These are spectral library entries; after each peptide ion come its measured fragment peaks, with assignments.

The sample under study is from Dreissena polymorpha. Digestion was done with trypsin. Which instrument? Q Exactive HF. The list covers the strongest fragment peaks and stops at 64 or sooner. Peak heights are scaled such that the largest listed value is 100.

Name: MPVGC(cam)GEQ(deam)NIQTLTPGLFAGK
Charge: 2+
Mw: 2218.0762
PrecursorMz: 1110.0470
mz: [155.082, 168.065, 169.133, 175.119, 186.076, 186.124, 197.128, 201.106, 204.087, 204.134, 218.060, 226.154, 229.100, 242.148, 254.150, 268.165, 275.171, 310.158, 328.169, 385.190, 387.239, 414.182, 415.232, 422.240, 458.279, 486.272, 535.322, 545.224, 592.345, 600.242, 671.384, 689.398, 729.283, 731.286, 743.272, 760.293, 790.447, 843.322, 860.331, 903.529, 956.413, 958.386, 974.373, 1004.576, 1044.528, 1084.478, 1087.451, 1115.609, 1132.641, 1142.667, 1215.516, 1245.723, 1298.573, 1359.758, 1372.737, 1381.662, 1488.785, 1512.681, 1519.781, 1530.684, 1590.826, 1674.845, 1737.875, 1891.942]
h: [5, 10, 5, 4, 6, 4, 2, 6, 22, 14, 4, 2, 7, 4, 5, 11, 18, 4, 20, 5, 5, 5, 6, 26, 7, 6, 4, 2, 6, 4, 5, 100, 6, 5, 5, 4, 32, 7, 6, 8, 6, 2, 10, 13, 4, 2, 11, 9, 9, 7, 5, 2, 2, 5, 5, 2, 5, 2, 5, 5, 2, 5, 4, 5]
ion: ["internal PG", null, "internal PV-CO", null, null, "y2-H2O", "internal PV", "a2", null, "y2", "internal GC(cam)", null, "b2", "internal IQ", "internal PVG", "internal PGL", "y3", "b3-H2O", "b3", "b4", null, "internal PVGC(cam)", "internal PGLF", "y4", null, "internal PGLFA", "y5", "b5", "y6", "internal PVGC(cam)GE", "y13-H2O^2", "y7", null, "b7", null, null, "y8", null, "b8", "y9", null, null, "b9", "y10", "y20^2", null, "b10", "y11-NH3", "y11", null, "b11", "y12", "b12-H2O", "y13", null, null, "y14", "b14-H2O", null, "b14", null, "y16", null, "y18"]
Match probability: 98%